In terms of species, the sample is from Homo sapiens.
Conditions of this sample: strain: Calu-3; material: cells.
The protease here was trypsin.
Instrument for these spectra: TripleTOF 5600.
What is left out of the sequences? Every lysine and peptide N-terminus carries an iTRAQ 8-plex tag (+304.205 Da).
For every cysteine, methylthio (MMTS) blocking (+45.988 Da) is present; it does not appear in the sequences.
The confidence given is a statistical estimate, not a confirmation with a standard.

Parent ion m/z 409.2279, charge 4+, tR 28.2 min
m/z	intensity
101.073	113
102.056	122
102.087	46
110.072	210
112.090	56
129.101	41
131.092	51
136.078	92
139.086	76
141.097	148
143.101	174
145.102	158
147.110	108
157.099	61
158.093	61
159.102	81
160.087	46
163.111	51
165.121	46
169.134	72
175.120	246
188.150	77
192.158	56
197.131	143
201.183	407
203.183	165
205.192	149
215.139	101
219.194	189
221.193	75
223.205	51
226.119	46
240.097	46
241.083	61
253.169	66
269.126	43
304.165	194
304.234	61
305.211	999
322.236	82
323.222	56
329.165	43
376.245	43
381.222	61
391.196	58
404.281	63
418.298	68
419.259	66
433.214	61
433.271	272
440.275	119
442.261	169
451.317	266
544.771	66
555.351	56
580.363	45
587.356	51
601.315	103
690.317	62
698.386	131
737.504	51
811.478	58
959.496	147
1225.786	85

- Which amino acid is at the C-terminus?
  Arginine, written R.

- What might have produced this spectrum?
  QLELRQEEER - 99%

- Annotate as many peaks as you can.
  y1 (175.12); y2 (304.17); y5 (690.32); y7 (959.50); y8^2+ (544.77); y9^2+ (601.32); b1 (433.27); y1-NH3 (158.09); Q immonium (101.07); E immonium (102.06)